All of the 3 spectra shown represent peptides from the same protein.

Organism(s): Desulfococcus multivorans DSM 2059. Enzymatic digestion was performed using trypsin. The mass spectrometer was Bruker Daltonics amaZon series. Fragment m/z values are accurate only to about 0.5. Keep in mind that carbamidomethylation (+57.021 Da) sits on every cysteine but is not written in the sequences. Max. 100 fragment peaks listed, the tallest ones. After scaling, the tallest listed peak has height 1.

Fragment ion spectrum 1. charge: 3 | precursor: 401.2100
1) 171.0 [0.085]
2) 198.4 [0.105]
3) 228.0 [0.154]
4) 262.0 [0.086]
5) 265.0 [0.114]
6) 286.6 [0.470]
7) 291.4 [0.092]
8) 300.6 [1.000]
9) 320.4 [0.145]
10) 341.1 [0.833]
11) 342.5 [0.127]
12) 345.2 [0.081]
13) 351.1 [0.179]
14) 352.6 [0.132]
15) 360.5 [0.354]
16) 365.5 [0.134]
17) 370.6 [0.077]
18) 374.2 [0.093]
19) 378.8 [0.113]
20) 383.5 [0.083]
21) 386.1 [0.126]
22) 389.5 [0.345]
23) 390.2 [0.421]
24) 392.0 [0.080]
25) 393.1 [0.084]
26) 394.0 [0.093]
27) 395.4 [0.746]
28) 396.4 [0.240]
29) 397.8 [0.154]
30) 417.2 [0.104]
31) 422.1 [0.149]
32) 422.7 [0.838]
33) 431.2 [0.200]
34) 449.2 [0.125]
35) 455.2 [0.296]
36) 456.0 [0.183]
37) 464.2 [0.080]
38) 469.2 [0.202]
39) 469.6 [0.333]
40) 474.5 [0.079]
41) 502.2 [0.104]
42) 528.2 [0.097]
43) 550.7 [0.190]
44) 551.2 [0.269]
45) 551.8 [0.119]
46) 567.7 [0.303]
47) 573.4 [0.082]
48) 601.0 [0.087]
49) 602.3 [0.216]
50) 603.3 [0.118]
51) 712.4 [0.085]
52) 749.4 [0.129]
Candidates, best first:
#1 TYHVVFNPPK | 0.98
Labelled peaks: y3 341.1, y4 455.2, y5 602.3, y6(2+) 351.1, y8(2+) 469.6, y9(2+) 550.7, b2 265.0, b5(2+) 300.6, b7(2+) 431.2, b9(2+) 528.2, b6(2+) or a3 374.2, precursor-H2O(3+) 395.4

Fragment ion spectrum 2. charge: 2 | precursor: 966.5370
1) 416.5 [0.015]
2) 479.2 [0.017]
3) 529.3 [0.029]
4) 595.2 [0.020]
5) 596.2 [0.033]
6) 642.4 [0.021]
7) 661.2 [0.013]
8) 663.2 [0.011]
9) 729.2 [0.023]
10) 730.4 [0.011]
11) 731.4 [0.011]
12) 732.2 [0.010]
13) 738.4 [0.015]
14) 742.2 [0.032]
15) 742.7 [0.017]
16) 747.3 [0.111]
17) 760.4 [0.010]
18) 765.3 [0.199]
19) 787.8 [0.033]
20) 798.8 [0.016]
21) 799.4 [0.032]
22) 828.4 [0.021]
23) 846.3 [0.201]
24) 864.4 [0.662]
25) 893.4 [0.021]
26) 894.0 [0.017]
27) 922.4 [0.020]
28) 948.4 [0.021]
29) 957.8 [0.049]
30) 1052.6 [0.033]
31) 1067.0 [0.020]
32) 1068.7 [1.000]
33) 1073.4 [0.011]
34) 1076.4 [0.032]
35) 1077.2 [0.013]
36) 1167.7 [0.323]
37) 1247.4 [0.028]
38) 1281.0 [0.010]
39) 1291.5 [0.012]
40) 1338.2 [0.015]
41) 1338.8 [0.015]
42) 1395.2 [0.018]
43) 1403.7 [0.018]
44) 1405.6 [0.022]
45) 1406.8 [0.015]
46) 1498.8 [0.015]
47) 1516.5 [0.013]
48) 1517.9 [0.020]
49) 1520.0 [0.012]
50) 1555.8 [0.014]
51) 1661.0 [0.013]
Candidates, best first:
#1 GFMDSGGLVPDDVIIGLVK | 0.99
Labelled peaks: y5 529.3, y6 642.4, y10 1068.7, y11 1167.7, y16(2+) 799.4, b8 765.3, b9 864.4, b11 1076.4, b14 1403.7, b8-H2O 747.3, b9-H2O 846.3

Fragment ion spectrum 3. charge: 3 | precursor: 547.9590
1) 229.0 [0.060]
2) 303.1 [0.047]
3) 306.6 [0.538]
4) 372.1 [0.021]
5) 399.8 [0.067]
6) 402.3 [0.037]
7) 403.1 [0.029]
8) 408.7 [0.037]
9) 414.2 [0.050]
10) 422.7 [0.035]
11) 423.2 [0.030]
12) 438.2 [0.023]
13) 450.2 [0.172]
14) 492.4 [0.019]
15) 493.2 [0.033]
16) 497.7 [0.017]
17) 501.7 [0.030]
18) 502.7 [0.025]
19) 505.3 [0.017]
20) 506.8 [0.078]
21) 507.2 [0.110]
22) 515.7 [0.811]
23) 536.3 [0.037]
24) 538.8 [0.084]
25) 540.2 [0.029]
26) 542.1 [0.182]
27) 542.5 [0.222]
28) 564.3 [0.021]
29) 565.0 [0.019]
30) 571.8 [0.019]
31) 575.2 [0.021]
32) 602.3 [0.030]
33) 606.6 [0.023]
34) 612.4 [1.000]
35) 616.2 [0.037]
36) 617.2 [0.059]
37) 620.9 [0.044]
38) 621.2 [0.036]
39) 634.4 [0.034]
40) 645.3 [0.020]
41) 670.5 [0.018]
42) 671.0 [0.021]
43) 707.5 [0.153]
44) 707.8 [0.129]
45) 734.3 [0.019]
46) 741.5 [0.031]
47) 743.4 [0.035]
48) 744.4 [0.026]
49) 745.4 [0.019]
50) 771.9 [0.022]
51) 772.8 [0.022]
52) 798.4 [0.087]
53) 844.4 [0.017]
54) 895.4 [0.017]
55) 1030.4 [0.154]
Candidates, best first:
#1 VEGKDDVTGEPLVQR | 0.99
Labelled peaks: y2 303.1, y3 402.3, y5 612.4, y5(2+) 306.6, y6 741.5, y7 798.4, y7(2+) 399.8, y8(2+) 450.2, y13(2+) 707.5, y14(2+) 771.9, b2 229.0, b4 414.2, b7 743.4, b8 844.4, b8(2+) 422.7, b10 1030.4, b10(2+) 515.7, b11(2+) 564.3, b12(2+) 620.9, b10-H2O(2+) 506.8, precursor-H2O(3+) 542.1

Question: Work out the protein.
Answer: Adenylate kinase (adk, S7TWF4).

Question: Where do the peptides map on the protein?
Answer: GFMDSGGLVPDDVIIGLVK (51-69), TYHVVFNPPK (132-141), VEGKDDVTGEPLVQR (142-156).

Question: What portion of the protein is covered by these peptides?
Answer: In residues: 44 of 221, or 20%.